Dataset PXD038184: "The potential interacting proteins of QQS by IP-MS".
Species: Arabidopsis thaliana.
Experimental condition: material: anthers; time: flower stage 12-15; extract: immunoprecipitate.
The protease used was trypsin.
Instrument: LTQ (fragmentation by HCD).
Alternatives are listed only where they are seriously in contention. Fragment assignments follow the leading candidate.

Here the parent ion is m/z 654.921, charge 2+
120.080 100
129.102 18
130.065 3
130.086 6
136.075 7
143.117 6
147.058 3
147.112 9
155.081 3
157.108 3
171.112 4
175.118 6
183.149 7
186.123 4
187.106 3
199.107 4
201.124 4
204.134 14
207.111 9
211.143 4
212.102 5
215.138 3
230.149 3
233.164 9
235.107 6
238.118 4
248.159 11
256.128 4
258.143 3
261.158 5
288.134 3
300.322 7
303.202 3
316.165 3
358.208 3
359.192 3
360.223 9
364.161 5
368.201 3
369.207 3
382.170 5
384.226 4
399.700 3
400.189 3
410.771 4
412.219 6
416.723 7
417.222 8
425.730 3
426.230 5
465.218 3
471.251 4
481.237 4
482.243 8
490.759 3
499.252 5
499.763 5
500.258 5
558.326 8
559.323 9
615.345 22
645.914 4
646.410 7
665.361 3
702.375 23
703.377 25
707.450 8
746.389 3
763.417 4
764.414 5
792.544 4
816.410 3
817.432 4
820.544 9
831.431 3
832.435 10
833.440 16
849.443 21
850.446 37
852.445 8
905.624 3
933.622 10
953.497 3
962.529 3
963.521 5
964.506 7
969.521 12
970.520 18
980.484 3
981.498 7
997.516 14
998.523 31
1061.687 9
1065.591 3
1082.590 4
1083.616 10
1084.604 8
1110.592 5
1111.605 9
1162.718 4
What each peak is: y_1-H2O 129.102; y_2 248.159; b_8 933.622; b_7 820.544; y_1 147.112; b_9 1061.687; b_6 707.450; precursor-NH3++ 646.410; y_1-NH3 130.086; precursor-H2O++ 645.914; b_7++ 410.771; b_10 1162.718; a_7 792.544; y_3-NH3 359.192; a_8 905.624; y_2-H2O 230.149; y_3-H2O 358.208
First choice: RPLVLQLLQTK
Reliability: good
Also possible: nothing close
Mods: none; Chemical formula: C60H109N17O15; Calculated mass: 1307.8289 Da; Bonds covered: 5 of 10; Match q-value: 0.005